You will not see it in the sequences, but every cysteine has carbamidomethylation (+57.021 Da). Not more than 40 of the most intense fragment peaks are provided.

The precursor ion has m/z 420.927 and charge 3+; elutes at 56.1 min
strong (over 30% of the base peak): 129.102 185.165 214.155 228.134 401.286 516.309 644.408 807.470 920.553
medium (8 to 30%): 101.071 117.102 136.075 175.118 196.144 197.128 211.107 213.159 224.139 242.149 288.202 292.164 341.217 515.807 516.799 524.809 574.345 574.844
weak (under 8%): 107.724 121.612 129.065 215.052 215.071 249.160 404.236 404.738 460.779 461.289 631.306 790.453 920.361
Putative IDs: {"IVQIYKDLLR": "99%"}
Chemical formula: C59H101N15O15; Backbone bonds with an ion: 9 of 9; Protein match: Afamin (AFM, P43652); Protein's organism: Homo sapiens
Assigned peaks:
807.470 y(6)
185.165 a(2)
516.309 y(4)
920.553 y(7)
228.134 VQ internal
644.408 y(5)
401.286 y(3)
214.155 QI-CO internal
175.118 y(1)
136.075 immonium Y
213.159 b(2)
515.807 y(8)-H2O(2+)
341.217 b(3)
574.844 y(9)(2+) isotope
288.202 y(2)
242.149 QI internal
292.164 YK internal
574.345 y(9)(2+)
101.071 immonium Q
524.809 y(8)(2+)
404.738 y(6)(2+) isotope
404.236 y(6)(2+)
460.779 y(7)(2+)

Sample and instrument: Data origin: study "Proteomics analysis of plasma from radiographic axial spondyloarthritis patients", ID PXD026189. The biological source of the sample is Homo sapiens. Experimental condition: material: depleted plasma; time: baseline; treatment: none (pre-treatment); clinical group: axial spondyloarthritis, non-responder. Enzyme: trypsin. Acquisition instrument: Q Exactive HF.